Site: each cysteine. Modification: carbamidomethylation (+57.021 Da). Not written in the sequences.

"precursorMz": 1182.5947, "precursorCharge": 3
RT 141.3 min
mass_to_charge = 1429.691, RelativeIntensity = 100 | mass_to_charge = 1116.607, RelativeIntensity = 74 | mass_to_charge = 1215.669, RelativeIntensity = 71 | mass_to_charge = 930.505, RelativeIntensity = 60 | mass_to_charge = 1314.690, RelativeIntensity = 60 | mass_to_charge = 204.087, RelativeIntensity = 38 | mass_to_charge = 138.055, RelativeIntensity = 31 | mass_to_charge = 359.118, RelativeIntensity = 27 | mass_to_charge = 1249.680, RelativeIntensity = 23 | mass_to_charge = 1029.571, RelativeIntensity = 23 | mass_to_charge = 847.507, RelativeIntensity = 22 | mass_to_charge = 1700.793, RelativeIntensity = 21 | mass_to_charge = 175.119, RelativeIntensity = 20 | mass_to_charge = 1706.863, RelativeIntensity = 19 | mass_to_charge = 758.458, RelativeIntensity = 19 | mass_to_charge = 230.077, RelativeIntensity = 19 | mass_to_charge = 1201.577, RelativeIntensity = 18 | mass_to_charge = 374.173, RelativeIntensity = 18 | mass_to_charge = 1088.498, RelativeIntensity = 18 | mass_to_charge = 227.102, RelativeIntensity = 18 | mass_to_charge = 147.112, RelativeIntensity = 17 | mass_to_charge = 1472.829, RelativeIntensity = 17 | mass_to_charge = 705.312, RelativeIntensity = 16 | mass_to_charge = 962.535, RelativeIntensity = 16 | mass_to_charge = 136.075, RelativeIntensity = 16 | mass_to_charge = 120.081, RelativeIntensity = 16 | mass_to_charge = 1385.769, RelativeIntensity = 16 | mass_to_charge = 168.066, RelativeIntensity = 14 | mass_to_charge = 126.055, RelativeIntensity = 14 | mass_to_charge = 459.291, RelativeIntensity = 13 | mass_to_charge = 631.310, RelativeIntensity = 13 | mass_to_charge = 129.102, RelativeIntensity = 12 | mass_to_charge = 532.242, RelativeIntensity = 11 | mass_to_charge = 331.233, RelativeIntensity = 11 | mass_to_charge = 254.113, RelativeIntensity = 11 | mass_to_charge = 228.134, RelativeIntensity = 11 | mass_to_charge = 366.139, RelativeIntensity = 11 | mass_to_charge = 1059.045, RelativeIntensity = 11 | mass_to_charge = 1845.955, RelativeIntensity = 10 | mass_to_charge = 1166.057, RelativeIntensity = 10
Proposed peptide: TGSESSRPNTALLDPSSPEFSAVVSVGDWLQAIK (prob. 90%)
Modifications: none; Monoisotopic mass: 3544.7686 Da; Precursor error: -1.8 ppm; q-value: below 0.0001; Precursor neutral mass: 3544.762 Da; Stretches of unproven order: T1-R7, P8-A11, L13-D14, P15-S17, P18-F20, A22-V23, G27-D28, W29-L30, A32-I33
Assignments: y1+ (147.112), y3+ (331.233), y4+ (459.291), y6+ (758.458), y8+ (930.505), y9+ (1029.571), y10+ (1116.607), y11+ (1215.669), y13+ (1385.769), y14+ (1472.829), y17+ (1845.955), y20++ (1059.045), b7+ (705.312), b11+ (1088.498), b12+ (1201.577), b14+ (1429.691), b17+ (1700.793), b23++ (1166.057), y1-H2O+ (129.102), internal-PE (227.102), internal-PEF (374.173), internal-PEFSA (532.242), internal-PEFSAV (631.310), imm F (120.081)

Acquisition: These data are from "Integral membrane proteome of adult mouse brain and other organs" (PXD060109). In terms of species, the sample is from Mus musculus. Sample conditions: genotype: wild type; material: forebrain; extract: integral membrane fraction (carbonate-extracted); time: adult. Digest: trypsin.